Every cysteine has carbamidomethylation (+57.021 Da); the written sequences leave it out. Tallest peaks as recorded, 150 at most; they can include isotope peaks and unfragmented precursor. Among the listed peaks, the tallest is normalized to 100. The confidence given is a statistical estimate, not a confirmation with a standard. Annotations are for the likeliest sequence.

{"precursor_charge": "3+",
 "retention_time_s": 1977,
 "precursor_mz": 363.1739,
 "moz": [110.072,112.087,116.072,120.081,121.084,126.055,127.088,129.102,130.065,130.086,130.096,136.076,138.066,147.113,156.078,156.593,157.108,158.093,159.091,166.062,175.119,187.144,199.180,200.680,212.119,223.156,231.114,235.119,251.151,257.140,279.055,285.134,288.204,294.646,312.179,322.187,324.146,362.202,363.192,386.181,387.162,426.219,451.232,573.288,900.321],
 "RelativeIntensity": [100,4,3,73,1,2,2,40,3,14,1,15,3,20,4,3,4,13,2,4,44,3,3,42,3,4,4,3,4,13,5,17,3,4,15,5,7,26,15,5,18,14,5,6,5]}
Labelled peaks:
m/z 175.119: y1+ +R
m/z 312.179: y2+ +H
m/z 156.593: y2++
m/z 426.219: y3+ +N
m/z 573.288: y4+ +F
m/z 285.134: b2+ +HF
m/z 386.181: b3+ +T
m/z 157.108: y1-H2O+
m/z 158.093: y1-NH3+
m/z 257.140: a2+
m/z 110.072: imm(H)
m/z 112.087: imm(R-NH3)
m/z 120.081: imm(F)
m/z 121.084: imm(F) 13C
Candidates:
1. HFTEFNHR (prob. 99%)
Modifications: none; Error: +0.3 ppm; Source protein: Galectin (408848, A0A7M7R6Q6); Location: 115-122; Species: Apis mellifera; Precursor neutral mass: 1086.500 Da; Residues whose order the peaks leave open: H1-F2

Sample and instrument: Species sampled: Apis mellifera. Peptides were produced with trypsin as the protease. Spectra were acquired on Q Exactive.